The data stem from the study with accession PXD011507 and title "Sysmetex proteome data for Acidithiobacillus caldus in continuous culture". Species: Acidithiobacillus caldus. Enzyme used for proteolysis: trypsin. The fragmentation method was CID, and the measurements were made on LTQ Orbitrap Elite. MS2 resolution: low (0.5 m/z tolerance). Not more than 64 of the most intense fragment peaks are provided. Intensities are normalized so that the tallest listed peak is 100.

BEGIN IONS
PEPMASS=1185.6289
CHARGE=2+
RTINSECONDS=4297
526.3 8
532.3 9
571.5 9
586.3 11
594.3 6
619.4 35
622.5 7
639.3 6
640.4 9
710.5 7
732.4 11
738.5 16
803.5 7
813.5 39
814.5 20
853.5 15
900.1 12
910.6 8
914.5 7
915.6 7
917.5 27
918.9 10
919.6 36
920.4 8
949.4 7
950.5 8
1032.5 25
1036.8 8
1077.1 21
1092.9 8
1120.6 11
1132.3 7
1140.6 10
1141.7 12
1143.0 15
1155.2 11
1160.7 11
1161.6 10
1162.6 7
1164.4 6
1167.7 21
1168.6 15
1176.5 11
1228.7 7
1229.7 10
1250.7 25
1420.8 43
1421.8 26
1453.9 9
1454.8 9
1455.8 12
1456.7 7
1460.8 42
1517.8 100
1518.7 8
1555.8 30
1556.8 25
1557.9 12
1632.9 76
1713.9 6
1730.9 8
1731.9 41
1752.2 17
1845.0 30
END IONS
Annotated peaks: 532.3 [y5]; 619.4 [y6]; 732.4 [y7]; 803.5 [y8]; 917.5 [y9]; 1032.5 [y10]; 1250.7 [y12]; 1460.8 [y14]; 1517.8 [y15]; 1632.9 [y16]; 1731.9 [y17]; 1845.0 [y18]; 1036.8 [y21(2+)]; 526.3 [b6]; 639.3 [b7]; 738.5 [b8]; 853.5 [b9]; 910.6 [b10]; 1120.6 [b12]; 1453.9 [b15]; 1713.9 [y17-18]; 622.5 [b7-17]; 710.5 [a8]; 1176.5 [p-18(2+)]; 1454.8 [b15 isotope]; 1518.7 [y15 isotope]
Suggested sequence: GQIAGVLVDGPLAFDNAISAQSAR, high, 99%
Modified residues: none | Formula: C103H168N30O34 | Calculated monoisotopic mass: 2369.2339 Da | Mass error: +3.9 ppm | Organism: Acidithiobacillus caldus | Stretches of unproven order: G1-I3, A4-V6, P11-L12, A13-F14, A20-R24